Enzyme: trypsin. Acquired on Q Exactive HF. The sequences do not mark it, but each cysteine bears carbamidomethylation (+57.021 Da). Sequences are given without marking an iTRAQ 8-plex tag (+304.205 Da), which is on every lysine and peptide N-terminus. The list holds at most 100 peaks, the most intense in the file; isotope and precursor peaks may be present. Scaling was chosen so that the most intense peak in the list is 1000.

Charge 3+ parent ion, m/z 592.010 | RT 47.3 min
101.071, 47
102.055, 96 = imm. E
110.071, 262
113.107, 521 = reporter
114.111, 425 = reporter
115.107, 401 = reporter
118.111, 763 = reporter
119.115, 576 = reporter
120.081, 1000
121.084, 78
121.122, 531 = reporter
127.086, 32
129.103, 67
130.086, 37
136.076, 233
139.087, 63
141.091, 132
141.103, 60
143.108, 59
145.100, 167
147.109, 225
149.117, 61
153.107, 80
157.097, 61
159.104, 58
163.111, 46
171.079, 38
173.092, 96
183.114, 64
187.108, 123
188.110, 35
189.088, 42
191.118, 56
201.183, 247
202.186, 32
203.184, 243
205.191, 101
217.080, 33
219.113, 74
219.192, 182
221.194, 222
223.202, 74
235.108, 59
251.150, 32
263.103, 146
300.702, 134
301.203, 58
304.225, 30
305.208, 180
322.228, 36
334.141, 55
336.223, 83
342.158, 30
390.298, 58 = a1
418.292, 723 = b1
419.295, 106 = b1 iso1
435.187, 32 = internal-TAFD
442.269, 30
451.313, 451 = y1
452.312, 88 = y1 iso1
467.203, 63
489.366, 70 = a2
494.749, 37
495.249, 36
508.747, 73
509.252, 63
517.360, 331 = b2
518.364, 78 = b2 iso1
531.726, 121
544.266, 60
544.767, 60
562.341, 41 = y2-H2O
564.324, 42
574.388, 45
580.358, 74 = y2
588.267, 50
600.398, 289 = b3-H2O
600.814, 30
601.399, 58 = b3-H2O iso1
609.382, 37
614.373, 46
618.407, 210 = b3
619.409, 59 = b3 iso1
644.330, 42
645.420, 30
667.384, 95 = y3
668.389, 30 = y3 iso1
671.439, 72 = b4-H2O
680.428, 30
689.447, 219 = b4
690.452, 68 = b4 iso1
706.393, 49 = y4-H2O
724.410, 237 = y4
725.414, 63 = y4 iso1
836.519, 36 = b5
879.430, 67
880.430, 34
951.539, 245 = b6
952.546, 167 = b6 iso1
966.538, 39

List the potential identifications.
LVTAFDVGSEK (prob. 0.99)

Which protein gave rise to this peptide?
Collagen alpha-1(XIV) chain (COL14A1, A0A452FPV4), residues 184 to 194.

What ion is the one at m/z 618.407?
m/z 618.407, ion b3, the first 3 residues (LVT), charge 1+.

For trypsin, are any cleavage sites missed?
Missed sites: 0.